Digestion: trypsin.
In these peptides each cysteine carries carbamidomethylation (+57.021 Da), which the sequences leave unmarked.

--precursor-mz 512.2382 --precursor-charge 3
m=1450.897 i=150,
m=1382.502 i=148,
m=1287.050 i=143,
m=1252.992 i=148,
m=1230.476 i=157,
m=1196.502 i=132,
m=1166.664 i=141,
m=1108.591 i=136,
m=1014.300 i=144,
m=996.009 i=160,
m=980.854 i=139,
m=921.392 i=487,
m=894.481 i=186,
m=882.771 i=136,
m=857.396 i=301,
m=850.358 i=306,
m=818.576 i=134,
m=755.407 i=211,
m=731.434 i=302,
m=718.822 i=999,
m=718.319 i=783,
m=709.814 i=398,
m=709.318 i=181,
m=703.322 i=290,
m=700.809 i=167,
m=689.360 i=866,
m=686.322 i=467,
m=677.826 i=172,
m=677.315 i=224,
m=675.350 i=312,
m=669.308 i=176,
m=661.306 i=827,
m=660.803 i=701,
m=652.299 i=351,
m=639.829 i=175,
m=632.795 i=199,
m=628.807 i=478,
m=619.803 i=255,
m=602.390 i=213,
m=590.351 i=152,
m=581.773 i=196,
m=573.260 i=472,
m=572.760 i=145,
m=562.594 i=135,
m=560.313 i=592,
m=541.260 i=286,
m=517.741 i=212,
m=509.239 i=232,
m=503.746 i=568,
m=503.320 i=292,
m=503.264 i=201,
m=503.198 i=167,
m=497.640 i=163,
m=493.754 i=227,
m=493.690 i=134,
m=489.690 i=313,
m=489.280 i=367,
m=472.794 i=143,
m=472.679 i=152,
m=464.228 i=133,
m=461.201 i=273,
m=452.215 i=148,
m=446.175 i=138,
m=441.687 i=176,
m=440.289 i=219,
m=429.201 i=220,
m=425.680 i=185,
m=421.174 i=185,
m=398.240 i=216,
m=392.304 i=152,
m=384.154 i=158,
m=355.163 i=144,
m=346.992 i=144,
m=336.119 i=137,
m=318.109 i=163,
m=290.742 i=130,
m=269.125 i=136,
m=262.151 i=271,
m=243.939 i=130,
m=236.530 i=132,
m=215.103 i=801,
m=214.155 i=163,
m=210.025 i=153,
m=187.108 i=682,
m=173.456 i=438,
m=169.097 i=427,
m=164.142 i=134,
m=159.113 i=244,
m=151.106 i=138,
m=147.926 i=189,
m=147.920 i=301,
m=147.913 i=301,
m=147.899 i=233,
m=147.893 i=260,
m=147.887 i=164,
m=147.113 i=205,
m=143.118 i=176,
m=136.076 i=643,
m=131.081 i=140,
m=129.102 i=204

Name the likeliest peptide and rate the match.
VDGTQLAM(ox)GHGM(ox)ASK
P(correct): 0.99

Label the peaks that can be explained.
y14++ isotope (718.822); y13++ isotope (661.306); b2+ (215.103); y14++ (718.319); y13++ (660.803); a2+ (187.108); y9+ (921.392); y13-CH4SO++ (628.807); y11-NH3++ (573.260); y14-CH4SO++ (686.322); y14-NH3++ (709.814); y13-NH3++ (652.299); y8+ (850.358); y9-CH4SO+ (857.396); y7+ (703.322); y9++ (461.201); y5+ (509.239); y9-CH4SO++ (429.201); y10++ (517.741); y1+ (147.113); y1-H2O+ (129.102); y11++ (581.773); y8++ (425.680); y14-H2O++ (709.318); y4+ (452.215); y11-H2O++ (572.760); b4-H2O+ (355.163)

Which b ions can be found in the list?
b2.